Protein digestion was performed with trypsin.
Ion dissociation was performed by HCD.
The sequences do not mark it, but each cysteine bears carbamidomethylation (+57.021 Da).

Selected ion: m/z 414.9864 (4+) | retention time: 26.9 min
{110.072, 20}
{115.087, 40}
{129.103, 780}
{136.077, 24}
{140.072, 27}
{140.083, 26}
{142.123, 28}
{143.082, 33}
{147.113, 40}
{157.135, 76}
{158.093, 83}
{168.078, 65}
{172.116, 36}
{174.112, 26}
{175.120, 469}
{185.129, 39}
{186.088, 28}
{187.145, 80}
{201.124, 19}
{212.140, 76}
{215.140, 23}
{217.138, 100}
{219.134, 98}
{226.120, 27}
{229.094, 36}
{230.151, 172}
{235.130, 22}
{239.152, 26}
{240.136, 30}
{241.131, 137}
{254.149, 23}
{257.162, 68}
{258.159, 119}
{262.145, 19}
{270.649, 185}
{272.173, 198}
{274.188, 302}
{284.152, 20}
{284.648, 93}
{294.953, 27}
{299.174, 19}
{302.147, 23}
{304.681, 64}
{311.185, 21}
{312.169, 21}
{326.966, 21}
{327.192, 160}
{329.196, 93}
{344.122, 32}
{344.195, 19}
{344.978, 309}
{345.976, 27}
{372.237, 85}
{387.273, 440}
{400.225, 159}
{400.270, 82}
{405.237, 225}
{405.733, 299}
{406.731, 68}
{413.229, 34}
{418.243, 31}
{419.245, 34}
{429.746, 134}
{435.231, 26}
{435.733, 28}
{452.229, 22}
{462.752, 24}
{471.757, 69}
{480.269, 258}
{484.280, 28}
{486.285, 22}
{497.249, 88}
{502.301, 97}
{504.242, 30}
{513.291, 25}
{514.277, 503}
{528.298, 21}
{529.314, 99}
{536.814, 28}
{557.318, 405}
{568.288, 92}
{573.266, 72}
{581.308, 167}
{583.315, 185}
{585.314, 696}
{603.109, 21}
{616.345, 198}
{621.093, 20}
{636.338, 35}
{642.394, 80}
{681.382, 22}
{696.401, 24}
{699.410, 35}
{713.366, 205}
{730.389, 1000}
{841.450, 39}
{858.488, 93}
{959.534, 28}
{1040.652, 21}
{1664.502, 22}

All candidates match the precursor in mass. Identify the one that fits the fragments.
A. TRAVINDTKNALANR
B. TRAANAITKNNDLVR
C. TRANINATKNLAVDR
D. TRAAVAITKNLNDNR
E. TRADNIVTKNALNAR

Best fit: B
b and y ions matched: 3 for A, 15 for B, 4 for C, 4 for D and 4 for E.

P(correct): 99%
Labelled peaks: y6 at 730.389 | b6 at 585.314 | b5 at 514.277 | y1 at 175.120 | y3 at 387.273 | a6 at 557.318 | y2 at 274.188 | y8++ at 480.269 | y6-NH3 at 713.366 | y5 at 616.345 | int(TK) at 230.151 | b2-NH3 at 241.131 | y7++ at 429.746 | b2 at 258.159 | y4 at 502.301 | y7 at 858.488 | b6-NH3++ at 284.648 | b3 at 329.196 | b6-NH3 at 568.288 | b5-NH3 at 497.249 | y1-NH3 at 158.093 | int(IT-CO) at 187.145 | int(TK-H2O) at 212.140 | int(AI-CO) at 157.135 | y8-NH3++ at 471.757 | y2-NH3 at 257.162 | int(AA-CO) at 115.087 | y7-NH3 at 841.450 | int(AI) at 185.129 | int(NN) at 229.094 | int(RAAN) at 413.229 | int(AA) at 143.082 | int(NND) at 344.122 | y8 at 959.534 | int(AN) at 186.088 | y9++ at 536.814 | int(IT) at 215.140 | a5 at 486.285 | b3-NH3 at 312.169 | y9-NH3++ at 528.298 | b3-H2O at 311.185 | b6-H2O++ at 284.152 | int(NAI) at 299.174 | int(TKN) at 344.195